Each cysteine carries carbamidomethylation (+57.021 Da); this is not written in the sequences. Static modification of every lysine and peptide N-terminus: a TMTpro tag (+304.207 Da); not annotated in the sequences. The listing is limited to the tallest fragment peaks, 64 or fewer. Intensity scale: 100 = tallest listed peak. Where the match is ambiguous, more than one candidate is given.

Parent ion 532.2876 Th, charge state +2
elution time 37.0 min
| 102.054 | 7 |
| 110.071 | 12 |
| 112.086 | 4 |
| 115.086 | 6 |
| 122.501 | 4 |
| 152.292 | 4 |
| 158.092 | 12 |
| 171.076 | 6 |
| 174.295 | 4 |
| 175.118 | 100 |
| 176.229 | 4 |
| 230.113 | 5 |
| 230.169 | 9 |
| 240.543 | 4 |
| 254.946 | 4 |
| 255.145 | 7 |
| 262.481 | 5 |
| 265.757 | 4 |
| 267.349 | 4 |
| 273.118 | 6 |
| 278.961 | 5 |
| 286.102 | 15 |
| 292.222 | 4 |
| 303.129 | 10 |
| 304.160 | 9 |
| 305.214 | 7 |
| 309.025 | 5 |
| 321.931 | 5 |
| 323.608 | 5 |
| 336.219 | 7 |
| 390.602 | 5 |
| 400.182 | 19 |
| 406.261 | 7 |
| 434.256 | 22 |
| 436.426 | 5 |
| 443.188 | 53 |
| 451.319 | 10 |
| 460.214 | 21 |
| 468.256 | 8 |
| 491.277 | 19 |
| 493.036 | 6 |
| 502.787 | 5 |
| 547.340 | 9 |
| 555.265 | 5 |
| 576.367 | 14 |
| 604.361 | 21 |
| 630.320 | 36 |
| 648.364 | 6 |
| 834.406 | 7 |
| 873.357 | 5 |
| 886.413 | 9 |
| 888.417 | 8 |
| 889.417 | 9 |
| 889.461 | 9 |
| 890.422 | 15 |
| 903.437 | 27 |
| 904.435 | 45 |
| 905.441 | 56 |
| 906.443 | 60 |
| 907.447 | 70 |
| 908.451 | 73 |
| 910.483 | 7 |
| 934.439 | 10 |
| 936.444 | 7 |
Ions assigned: none made
Ranked matches: unidentified
Measured neutral mass: 1062.561 Da

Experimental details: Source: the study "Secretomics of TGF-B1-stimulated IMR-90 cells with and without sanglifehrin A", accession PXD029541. Sample organism: Homo sapiens. Sample conditions: strain: IMR-90; material: lung fibroblast culture supernatant (secretome); method: TMT multiplexed, Orbitrap Fusion Lumos; extract: tryptic peptides. The sample was digested using trypsin.